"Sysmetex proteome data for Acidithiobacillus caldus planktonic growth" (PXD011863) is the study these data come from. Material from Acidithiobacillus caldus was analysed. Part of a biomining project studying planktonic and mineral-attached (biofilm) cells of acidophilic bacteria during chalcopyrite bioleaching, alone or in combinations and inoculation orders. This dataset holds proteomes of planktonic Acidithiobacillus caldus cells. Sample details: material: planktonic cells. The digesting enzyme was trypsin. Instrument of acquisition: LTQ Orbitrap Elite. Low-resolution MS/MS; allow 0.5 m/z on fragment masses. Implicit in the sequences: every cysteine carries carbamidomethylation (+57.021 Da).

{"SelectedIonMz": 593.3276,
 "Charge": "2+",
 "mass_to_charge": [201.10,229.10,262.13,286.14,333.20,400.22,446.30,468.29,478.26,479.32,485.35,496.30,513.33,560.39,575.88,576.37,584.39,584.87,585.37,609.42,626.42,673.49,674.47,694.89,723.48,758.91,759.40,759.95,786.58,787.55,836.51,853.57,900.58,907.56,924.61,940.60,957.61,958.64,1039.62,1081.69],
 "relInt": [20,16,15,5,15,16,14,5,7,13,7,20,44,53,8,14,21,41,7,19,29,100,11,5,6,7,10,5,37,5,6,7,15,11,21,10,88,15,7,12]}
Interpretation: DLGNLLNLADK 0.99
PTMs: none | Molecular formula: C51H88N14O18 | Intensity explained: 84% | Organism: Acidithiobacillus caldus | Neutral mass: 1184.641 Da | Order not shown by the fragments: D1-L2
Matched peaks: 673.49 (y6); 957.61 (y9); 560.39 (y5); 513.33 (b5); 786.58 (y7); 626.42 (b6); 924.61 (b9); 584.39 (p-H2O 2+); 201.10 (a2); 496.30 (b5-NH3); 609.42 (b6-NH3); 229.10 (b2); 400.22 (b4); 958.64 (y9 M+1); 333.20 (y3); 262.13 (y2); 900.58 (y8); 446.30 (y4); 479.32 (y9 2+); 674.47 (y6 M+1); 907.56 (b9-NH3); 940.60 (y9-NH3); 853.57 (b8); 1039.62 (b10); 485.35 (a5); 723.48 (b7-NH3); 836.51 (b8-NH3); 787.55 (y7 M+1); 286.14 (b3)